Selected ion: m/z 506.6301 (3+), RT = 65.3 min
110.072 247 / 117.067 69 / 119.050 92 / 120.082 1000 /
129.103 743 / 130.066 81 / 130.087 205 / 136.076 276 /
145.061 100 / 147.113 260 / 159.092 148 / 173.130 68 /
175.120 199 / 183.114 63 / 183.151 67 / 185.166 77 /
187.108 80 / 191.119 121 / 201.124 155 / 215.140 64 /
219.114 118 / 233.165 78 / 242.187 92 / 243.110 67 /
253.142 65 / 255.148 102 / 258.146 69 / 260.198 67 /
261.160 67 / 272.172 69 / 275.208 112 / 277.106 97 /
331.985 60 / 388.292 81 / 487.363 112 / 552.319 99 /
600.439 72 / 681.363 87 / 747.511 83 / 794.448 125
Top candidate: SGNQVEGVFLVLKK
Confidence: 99%
Modified residues: none | Elemental formula: C69H116N18O20 | Monoisotopic mass: 1516.8613 Da | Intensity explained: 49% | Backbone bonds with an ion: 7 of 13 | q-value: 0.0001 | Protein: Exoribonuclease YhaM-like protein (yhaM, A0A2C9CJJ8) | Protein's organism: Kuenenia stuttgartiensis | Neutral mass: 1516.868 Da
Peak annotations: 120.082 is imm F | 129.103 is y1-H2O | 147.113 is y1 | 130.087 is y1-NH3 | 487.363 is y4 | 275.208 is y2 | 145.061 is b2 | 747.511 is y6 | 388.292 is y3 | 600.439 is y5 | 117.067 is a2

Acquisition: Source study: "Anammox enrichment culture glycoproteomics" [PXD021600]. Organisms in this study: Candidatus Kuenenia stuttgartensis and Candidatus Brocadia sapporoensis. The digestion used trypsin. Instrument: Q Exactive (fragmentation by HCD).